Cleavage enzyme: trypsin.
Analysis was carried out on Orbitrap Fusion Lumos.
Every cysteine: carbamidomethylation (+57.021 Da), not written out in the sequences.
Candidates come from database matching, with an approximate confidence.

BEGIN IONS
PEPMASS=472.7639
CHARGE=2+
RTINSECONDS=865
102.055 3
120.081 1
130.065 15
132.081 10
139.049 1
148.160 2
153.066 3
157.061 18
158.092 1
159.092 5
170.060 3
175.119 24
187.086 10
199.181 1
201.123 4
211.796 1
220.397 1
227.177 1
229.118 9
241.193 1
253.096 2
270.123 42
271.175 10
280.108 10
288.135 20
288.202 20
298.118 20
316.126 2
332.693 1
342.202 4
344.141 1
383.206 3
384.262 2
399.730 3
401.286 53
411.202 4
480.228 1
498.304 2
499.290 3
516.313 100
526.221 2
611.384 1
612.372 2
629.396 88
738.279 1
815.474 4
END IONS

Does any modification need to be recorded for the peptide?
The answer is no.

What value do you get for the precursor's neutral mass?
Taking the proton mass 1.00728 off the m/z and then multiplying by 2 gives 943.513 Da.

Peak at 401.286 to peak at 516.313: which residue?
Gap: 115.027 | Match: aspartate (D) | Residue mass: 115.027

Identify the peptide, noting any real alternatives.
1. EWLDLLR	0.99

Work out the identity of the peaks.
- 175.119: y1
- 288.202: y2
- 401.286: y3
- 516.313: y4
- 629.396: y5
- 815.474: y6
- 316.126: b2
- 158.092: y1-NH3
- 271.175: y2-NH3
- 384.262: y3-NH3
- 498.304: y4-H2O
- 499.290: y4-NH3
- 611.384: y5-H2O
- 612.372: y5-NH3
- 399.730: y6-NH3²⁺
- 298.118: b2-H2O
- 411.202: b3-H2O
- 102.055: a1
- 288.135: a2
- 201.123: int(LD-CO)
- 229.118: int(LD)
- 342.202: int(LDL)
- 159.092: immonium W

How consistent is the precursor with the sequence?
The error is +0.6 ppm relative to the theoretical m/z of 472.7636.

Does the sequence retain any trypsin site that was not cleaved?
No.